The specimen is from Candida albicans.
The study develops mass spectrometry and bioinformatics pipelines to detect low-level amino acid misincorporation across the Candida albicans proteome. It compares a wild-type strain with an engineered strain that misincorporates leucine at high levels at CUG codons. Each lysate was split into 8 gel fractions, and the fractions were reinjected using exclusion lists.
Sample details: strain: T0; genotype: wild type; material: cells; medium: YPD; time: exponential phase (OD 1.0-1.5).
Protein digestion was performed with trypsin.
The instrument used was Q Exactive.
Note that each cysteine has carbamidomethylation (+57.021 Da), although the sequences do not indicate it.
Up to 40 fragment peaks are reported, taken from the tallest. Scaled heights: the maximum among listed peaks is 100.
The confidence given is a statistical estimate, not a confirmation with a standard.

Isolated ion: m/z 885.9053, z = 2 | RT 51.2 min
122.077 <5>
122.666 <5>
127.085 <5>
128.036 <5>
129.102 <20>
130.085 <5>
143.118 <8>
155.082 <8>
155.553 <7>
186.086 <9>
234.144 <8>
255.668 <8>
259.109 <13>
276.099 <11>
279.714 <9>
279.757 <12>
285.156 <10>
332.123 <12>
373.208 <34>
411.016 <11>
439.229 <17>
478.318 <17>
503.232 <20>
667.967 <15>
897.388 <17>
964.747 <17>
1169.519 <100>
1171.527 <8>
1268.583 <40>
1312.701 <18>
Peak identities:
y1-H2O: 129.102
y1-NH3: 130.085
b3: 186.086
internal GAM(+15.99): 276.099
y3: 373.208
b6-CH4SO: 439.229
b6: 503.232
y10: 1169.519
y11: 1268.583
Likeliest peptide: GAGAM(+15.99)VVGICSTYDPEK
Certainty: fairly confident
Modifications: oxidation on M5
Formula: C74H119N19O27S2
Matched intensity: 54%
Protein match: Glycerol-1-phosphatase (RHR2, Q5A7M9)
Protein positions: 191-207
Species: Candida albicans
Precursor neutral mass: 1769.796 Da